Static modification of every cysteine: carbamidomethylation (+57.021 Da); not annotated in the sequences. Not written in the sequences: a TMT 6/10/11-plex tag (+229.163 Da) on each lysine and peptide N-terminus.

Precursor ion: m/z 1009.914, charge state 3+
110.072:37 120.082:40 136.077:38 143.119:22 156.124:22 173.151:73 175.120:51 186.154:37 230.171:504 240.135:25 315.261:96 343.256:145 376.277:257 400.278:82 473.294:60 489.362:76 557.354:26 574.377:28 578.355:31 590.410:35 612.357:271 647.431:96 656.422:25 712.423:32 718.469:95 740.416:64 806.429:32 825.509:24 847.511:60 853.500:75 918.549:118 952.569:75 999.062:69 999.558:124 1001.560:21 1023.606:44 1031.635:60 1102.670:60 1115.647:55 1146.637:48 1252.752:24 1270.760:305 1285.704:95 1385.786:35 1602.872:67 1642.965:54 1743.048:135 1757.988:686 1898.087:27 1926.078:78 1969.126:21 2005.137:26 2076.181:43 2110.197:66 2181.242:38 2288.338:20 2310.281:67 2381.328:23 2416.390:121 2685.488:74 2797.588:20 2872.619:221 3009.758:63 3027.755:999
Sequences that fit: {"LGPDGALVAFDKDPAAIAEAGTIK": 0.99}
Elemental formula: C129[13C]12H230N29[15N]3O40
Calculated monoisotopic mass: 3026.7261 Da
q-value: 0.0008
Neutral mass: 3026.720 Da
Order taken from the database: P3-D4, G5-A6, F10-D11, P14-A15
Interpreted peaks: [(120.082, "F immonium"), (230.171, "whole tag"), (240.135, "int PAA"), (315.261, "a1"), (343.256, "b1"), (376.277, "y1"), (400.278, "b2"), (473.294, "int DK"), (489.362, "y2"), (578.355, "y10-H2O^2+"), (590.410, "y3"), (612.357, "b4"), (647.431, "y4"), (712.423, "a6"), (718.469, "y5"), (740.416, "b6"), (825.509, "a7"), (847.511, "y6"), (853.500, "b7"), (918.549, "y7"), (952.569, "b8"), (999.062, "b16^2+"), (999.558, "b16^2+ iso1"), (1023.606, "b9"), (1031.635, "y8"), (1102.670, "y9"), (1146.637, "b19-H2O^2+"), (1252.752, "y11-H2O"), (1270.760, "y11"), (1285.704, "b11"), (1385.786, "y12"), (1642.965, "b12"), (1743.048, "y13"), (1757.988, "b13"), (1898.087, "a15"), (1926.078, "b15"), (2005.137, "y15"), (2076.181, "y16"), (2110.197, "b17"), (2181.242, "b18"), (2288.338, "y18"), (2310.281, "b19"), (2381.328, "b20"), (2416.390, "y20"), (2685.488, "y23"), (3027.755, "p")]

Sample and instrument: The biological source of the sample is Cupriavidus necator H16. The study examines how Cupriavidus necator H16 responds to nitrogen limitation, which induces PHA bioplastic production. Cells were grown 48 h in minimal gluconate medium with full or limited ammonium. They were compared by expression proteomics and by TMT-labelled thermal proteome profiling of intact cells across a heat gradient. Proteolytic enzyme: trypsin. Acquisition instrument: Q Exactive. Where isotope peaks gave a fragment's charge, it was converted to its singly charged m/z.